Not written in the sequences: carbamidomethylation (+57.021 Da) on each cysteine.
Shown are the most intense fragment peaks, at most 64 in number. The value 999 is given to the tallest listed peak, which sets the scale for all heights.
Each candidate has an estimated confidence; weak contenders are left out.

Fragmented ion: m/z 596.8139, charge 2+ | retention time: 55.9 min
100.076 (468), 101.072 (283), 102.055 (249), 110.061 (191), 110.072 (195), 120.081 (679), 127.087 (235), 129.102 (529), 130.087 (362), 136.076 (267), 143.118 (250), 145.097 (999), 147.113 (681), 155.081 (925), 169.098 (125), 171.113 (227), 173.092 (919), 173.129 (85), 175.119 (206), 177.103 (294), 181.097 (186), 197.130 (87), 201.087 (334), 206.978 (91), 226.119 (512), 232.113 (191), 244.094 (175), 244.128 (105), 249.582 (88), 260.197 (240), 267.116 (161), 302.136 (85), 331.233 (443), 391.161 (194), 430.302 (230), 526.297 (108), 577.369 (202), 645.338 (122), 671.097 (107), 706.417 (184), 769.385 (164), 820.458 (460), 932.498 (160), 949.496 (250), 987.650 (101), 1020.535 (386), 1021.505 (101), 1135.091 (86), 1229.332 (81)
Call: ATAENEFVALK
Match confidence: 75%
Other contenders: TAAENEFVALK (confidence 15%)
Measured neutral mass: 1191.613 Da
Ion assignments (first sequence):
100.076 468 ?
101.072 283 ?
102.055 249 imm. E
110.061 191 ?
110.072 195 ?
120.081 679 imm. F
127.087 235 ?
129.102 529 y1-H2O
130.087 362 y1-NH3
136.076 267 ?
143.118 250 VA-CO internal
145.097 999 a2
147.113 681 y1
155.081 925 b2-H2O
169.098 125 ?
171.113 227 VA internal
173.092 919 b2
173.129 85 ?
175.119 206 ?
177.103 294 ?
181.097 186 ?
197.130 87 ?
201.087 334 AE internal
206.978 91 ?
226.119 512 b3-H2O
232.113 191 ?
244.094 175 EN internal
244.128 105 b3
249.582 88 ?
260.197 240 y2
267.116 161 ?
302.136 85 TAE internal
331.233 443 y3
391.161 194 NEF internal
430.302 230 y4
526.297 108 ?
577.369 202 y5
645.338 122 ?
671.097 107 ?
706.417 184 y6
769.385 164 ?
820.458 460 y7
932.498 160 ?
949.496 250 y8
987.650 101 ?
1020.535 386 y9
1021.505 101 ?
1135.091 86 ?
1229.332 81 ?

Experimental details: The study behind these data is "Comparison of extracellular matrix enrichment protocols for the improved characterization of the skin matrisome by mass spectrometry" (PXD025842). The sample derives from Mus musculus. The sample: material: back skin; extract: enzymatic decellularization (phospholipase A2). Digest: trypsin. Spectrometer: Q Exactive HF.